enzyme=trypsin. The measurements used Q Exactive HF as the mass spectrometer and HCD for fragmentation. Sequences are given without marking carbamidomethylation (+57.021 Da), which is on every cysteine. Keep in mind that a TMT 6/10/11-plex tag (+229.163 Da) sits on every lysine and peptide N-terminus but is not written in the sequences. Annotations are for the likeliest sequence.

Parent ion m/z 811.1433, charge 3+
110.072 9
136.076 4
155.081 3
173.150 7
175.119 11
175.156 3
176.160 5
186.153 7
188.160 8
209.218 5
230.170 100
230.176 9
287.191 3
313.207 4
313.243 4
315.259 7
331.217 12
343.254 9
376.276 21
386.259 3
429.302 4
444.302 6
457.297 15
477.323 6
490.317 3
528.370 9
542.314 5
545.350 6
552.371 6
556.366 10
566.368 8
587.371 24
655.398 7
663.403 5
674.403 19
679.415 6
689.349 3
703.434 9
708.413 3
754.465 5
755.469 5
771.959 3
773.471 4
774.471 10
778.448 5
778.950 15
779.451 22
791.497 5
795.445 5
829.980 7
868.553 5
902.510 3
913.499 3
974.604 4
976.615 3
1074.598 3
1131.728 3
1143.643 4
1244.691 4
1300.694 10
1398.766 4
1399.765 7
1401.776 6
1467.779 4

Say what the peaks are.
376.28 -> y1, 490.32 -> y2, 587.37 -> y3, 674.40 -> y4, 773.47 -> y5, 902.51 -> y6, 1074.60 -> y8, 1300.69 -> y10, 343.25 -> b1, 457.30 -> b2, 556.37 -> b3, 703.43 -> b4, 774.47 -> b5, 1131.73 -> b6, 566.37 -> b6 2+, 679.42 -> b8 2+, 829.98 -> b11 2+, 315.26 -> a1, 429.30 -> a2, 528.37 -> a3, 655.40 -> int(AKPE), 230.17 -> intact tag

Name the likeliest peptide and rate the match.
LNVFAKPEATEVSPNK (prob. 99%)

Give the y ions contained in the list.
y1, y2, y3, y4, y5, y6, y8 and y10.

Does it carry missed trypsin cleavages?
Zero missed sites.